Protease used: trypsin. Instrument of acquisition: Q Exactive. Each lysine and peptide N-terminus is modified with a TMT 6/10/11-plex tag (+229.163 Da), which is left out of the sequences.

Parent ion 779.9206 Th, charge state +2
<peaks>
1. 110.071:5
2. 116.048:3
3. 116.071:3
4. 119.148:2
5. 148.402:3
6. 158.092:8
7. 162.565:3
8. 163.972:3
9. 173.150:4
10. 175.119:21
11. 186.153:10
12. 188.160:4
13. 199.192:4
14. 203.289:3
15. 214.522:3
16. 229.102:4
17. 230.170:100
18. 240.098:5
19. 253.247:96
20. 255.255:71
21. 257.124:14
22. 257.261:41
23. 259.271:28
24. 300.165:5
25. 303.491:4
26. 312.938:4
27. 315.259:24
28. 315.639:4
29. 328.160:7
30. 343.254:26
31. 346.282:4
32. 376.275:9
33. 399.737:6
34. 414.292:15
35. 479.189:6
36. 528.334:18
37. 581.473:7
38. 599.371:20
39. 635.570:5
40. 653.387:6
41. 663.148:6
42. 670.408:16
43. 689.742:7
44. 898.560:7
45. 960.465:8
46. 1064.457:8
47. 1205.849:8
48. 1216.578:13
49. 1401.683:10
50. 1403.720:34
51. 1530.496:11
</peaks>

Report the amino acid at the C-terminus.
Arginine, R.

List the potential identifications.
IANAAQQMANAAR (99%)

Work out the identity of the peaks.
y1-17 = 158.092 | y1 = 175.119 | tag ion = 230.170 | internal ANA = 257.124 | y3-17 = 300.165 | a1 = 315.259 | internal AQQ = 328.160 | b1 = 343.254 | b2 = 414.292 | b3 = 528.334 | b4 = 599.371 | b5-17 = 653.387 | b5 = 670.408 | y9 = 960.465 | y12 = 1216.578

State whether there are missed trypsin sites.
Missed sites: 0.

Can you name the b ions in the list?
b1, b2, b3, b4 and b5.